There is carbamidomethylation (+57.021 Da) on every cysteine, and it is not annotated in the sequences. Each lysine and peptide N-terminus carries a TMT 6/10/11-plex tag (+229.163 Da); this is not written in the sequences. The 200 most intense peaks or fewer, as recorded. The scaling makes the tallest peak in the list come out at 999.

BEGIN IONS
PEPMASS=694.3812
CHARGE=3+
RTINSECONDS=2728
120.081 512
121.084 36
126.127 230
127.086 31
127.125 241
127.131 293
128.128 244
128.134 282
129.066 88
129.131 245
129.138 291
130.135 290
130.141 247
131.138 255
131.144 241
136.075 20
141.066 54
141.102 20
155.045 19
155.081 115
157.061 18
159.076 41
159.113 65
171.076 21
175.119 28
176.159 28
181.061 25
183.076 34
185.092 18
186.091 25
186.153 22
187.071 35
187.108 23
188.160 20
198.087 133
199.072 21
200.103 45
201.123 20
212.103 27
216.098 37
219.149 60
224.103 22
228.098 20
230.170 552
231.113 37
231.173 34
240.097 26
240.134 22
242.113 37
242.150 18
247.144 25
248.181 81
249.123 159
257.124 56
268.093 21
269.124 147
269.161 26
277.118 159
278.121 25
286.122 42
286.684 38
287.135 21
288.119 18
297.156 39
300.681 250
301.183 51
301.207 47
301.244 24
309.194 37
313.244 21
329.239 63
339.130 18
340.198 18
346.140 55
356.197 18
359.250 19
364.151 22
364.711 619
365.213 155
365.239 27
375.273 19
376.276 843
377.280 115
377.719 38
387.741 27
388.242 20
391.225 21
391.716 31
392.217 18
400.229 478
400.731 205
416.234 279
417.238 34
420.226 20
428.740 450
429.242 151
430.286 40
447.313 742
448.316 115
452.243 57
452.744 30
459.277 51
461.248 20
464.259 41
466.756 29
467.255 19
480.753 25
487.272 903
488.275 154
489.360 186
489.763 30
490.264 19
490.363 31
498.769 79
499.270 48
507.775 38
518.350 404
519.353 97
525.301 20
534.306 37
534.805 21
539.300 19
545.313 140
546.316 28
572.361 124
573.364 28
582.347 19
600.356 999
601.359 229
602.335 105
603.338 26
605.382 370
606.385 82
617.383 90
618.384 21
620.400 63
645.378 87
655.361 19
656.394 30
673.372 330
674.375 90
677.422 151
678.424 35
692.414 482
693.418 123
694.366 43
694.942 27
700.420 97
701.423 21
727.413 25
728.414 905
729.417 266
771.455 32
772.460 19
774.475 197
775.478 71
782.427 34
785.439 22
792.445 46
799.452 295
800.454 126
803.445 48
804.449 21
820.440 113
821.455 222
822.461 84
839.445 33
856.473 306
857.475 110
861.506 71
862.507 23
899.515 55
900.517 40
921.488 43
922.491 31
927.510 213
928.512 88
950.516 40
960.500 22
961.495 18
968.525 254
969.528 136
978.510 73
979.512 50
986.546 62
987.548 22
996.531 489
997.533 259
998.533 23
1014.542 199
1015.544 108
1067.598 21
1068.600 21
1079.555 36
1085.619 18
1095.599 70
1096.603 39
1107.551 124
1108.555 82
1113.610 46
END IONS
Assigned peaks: 376.276 y1 +K | 447.313 y2 +A | 518.350 y3 +A | 605.382 y4 +S | 692.414 y5 +S | 821.455 y6 +E | 968.525 y7 +F | 1067.598 y8 +V | 534.306 y8^2 | 301.207 b1 +A | 416.234 b2 +D | 487.272 b3 +A | 600.356 b4 +L | 728.414 b5 +Q | 799.452 b6 +A | 856.473 b7 +G | 927.510 b8 +A | 1014.542 b9 +S | 1113.610 b10 +V | 359.250 y1-NH3 | 430.286 y2-NH3 | 803.445 y6-H2O | 950.516 y7-H2O | 582.347 b4-H2O | 782.427 b6-NH3 | 839.445 b7-NH3 | 996.531 b9-H2O | 1095.599 b10-H2O | 459.277 a3 | 572.361 a4 | 700.420 a5 | 771.455 a6 | 899.515 a8 | 986.546 a9 | 1085.619 a10 | 129.066 internal AG | 141.066 internal AS-H2O | 159.076 internal AS | 159.113 internal SV-CO | 187.071 internal DA | 187.108 internal SV | 198.087 internal GAS-H2O | 200.103 internal QA | 216.098 internal GAS | 219.149 internal VF-CO | 242.150 internal LQ | 247.144 internal VF | 249.123 internal FE-CO | 257.124 internal QAG | 277.118 internal FE | 287.135 internal AGAS | 346.140 internal FES-H2O | 364.151 internal FES | 120.081 imm F | 230.170 whole tag | 126.127 tag reporter | 127.125 tag reporter | 127.131 tag reporter | 128.128 tag reporter | 128.134 tag reporter | 129.131 tag reporter | 129.138 tag reporter | 130.135 tag reporter | 130.141 tag reporter | 131.138 tag reporter | 131.144 tag reporter | 121.084 imm F iso1 | 231.173 whole tag iso1 | 278.121 internal FE iso1 | 377.280 y1 iso1 | 417.238 b2 iso1 | 448.316 y2 iso1 | 488.275 b3 iso1 | 519.353 y3 iso1 | 534.805 y8^2 iso1 | 573.364 a4 iso1 | 601.359 b4 iso1 | 606.385 y4 iso1 | 693.418 y5 iso1 | 701.423 a5 iso1 | 729.417 b5 iso1 | 772.460 a6 iso1 | 800.454 b6 iso1 | 804.449 y6-H2O iso1 | 822.461 y6 iso1 | 857.475 b7 iso1 | 900.517 a8 iso1 | 928.512 b8 iso1 | 969.528 y7 iso1 | 987.548 a9 iso1 | 997.533 b9-H2O iso1 | 998.533 b9-H2O iso2 | 1015.544 b9 iso1 | 1068.600 y8 iso1 | 1096.603 b10-H2O iso1
Proposed peptide: ADALQAGASVFESSAAK - 99%
Formula: C85[13C]8H151N21[15N]2O30; Precursor error: +0.5 ppm; Bond coverage: 16 of 16; Protein: Vesicle-associated membrane protein 1 (Vamp1, Q63666); Protein positions: 69-85; Order not shown by the fragments: none

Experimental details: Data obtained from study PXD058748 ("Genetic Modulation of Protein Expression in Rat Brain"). Species: Rattus norvegicus. The sample: material: whole brain. Digested with trypsin. Instrument: Orbitrap Fusion, HCD.